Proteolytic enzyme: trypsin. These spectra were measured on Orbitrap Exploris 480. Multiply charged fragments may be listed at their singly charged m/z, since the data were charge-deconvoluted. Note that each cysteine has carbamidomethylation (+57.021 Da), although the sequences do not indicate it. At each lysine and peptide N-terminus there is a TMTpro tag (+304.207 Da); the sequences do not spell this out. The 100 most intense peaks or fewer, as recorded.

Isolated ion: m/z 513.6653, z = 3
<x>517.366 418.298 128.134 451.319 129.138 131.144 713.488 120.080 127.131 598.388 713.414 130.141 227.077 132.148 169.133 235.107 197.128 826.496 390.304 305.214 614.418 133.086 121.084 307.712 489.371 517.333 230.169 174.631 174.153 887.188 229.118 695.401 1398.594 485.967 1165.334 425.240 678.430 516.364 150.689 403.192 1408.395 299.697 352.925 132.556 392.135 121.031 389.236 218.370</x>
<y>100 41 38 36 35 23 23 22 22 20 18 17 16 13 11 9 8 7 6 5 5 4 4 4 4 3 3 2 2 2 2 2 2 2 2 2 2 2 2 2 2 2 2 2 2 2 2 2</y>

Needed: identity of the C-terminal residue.
K, lysine.

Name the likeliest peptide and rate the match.
LVPVLDFK
Estimated probability: 0.99

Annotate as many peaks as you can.
120.080 imm. F, 121.084 imm. F isotope, 127.131 reporter ion, 128.134 reporter ion, 129.138 reporter ion, 130.141 reporter ion, 131.144 reporter ion, 132.148 reporter ion, 169.133 int(VP-CO), 197.128 int(VP), 229.118 int(LD), 299.697 y2++, 305.214 intact tag, 390.304 a1, 418.298 b1, 425.240 int(PVLD), 451.319 y1, 489.371 a2, 517.366 b2, 598.388 y2, 614.418 b3, 695.401 y3-H2O, 713.414 y3, 713.488 b4, 826.496 y4

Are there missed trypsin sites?
No.

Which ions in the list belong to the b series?
b1, b2, b3 and b4.

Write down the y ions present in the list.
y1, y2, y3 and y4.

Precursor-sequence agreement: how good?
Theoretical m/z = 513.6649, thus error = +0.8 ppm.